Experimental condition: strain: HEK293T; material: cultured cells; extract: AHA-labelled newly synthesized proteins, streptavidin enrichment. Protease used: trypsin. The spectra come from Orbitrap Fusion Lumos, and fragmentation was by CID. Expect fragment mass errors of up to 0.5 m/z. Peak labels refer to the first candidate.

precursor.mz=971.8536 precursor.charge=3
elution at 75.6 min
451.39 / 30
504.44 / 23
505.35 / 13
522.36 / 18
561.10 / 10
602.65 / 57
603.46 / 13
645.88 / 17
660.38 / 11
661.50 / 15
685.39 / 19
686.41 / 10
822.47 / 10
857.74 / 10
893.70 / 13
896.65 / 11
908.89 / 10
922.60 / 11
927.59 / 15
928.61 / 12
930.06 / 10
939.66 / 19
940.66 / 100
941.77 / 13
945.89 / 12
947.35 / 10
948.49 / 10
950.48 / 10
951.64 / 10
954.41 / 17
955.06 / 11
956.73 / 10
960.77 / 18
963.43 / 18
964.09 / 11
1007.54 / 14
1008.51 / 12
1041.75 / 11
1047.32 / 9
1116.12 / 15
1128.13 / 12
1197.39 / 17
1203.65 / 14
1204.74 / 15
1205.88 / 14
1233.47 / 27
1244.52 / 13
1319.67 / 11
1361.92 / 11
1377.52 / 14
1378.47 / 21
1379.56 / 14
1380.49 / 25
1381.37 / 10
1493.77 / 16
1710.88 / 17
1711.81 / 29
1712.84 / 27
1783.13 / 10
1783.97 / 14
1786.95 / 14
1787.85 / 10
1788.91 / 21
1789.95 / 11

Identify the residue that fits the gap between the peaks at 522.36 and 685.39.
Gap: 163.03 | Match: tyrosine (Y) | Residue mass: 163.06

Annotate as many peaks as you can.
451.39 is y1 | 522.36 is y2 | 685.39 is y3 | 822.47 is y4 | 1203.65 is y8 | 602.65 is y8(2+) | 661.50 is b3 | 1710.88 is b12 | 561.10 is y12(3+) or b7(2+) | 954.41 is y14(2+) or b14(2+) | 1007.54 is y6 or b6 | 686.41 is y3 M+1

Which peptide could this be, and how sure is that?
(tmtpro)-NNQFQALLQYADPVNAHYAK(tmtpro)
Confidence: 99%

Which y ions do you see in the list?
y1, y2, y3, y4 and y8.

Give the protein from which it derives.
Polypyrimidine tract-binding protein 3 (PTBP3, O95758), residues 217 to 236.

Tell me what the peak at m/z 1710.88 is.
The peak at m/z 1710.88 is the ion b12, which here means the first 12 residues (NNQFQALLQYAD), charge 1+.

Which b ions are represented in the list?
b3 and b12.